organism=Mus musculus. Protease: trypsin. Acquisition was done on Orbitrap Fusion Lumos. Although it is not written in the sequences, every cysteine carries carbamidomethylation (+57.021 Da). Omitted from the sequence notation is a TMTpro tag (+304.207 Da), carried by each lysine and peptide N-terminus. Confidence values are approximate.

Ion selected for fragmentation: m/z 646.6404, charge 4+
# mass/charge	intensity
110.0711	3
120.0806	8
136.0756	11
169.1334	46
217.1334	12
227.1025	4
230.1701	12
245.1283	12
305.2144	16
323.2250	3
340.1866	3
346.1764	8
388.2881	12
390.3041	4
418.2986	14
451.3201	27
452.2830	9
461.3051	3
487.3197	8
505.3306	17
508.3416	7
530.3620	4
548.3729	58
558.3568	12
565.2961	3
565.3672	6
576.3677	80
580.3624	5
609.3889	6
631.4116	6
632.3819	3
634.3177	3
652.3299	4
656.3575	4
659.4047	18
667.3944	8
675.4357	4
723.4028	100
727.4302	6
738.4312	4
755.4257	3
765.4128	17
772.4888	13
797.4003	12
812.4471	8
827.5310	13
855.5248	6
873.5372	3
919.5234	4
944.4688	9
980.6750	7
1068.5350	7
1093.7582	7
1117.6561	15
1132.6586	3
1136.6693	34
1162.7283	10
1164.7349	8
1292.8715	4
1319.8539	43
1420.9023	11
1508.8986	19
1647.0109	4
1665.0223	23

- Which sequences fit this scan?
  {"LSAM[Oxidation]PVPFTPELKPK": 0.99}

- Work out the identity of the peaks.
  {"120.0806": "immonium F", "217.1334": "internal PF-CO", "227.1025": "internal PE", "245.1283": "internal PF", "305.2144": "intact tag", "340.1866": "internal PEL", "346.1764": "internal PFT", "390.3041": "a1", "418.2986": "b1", "451.3201": "y1", "487.3197": "b2-H2O", "505.3306": "b2", "530.3620": "y2-H2O", "548.3729": "y2", "558.3568": "b3-H2O", "576.3677": "b3", "659.4047": "b4-CH4SO", "675.4357": "internal ELK", "723.4028": "b4", "772.4888": "internal PELK", "855.5248": "b6-CH4SO", "873.5372": "y10-H2O^2+", "919.5234": "b6", "980.6750": "y3", "1093.7582": "y4", "1319.8539": "y6", "1420.9023": "y7", "1647.0109": "y9-H2O", "1665.0223": "y9"}

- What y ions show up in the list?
  y1, y2, y3, y4, y6, y7 and y9.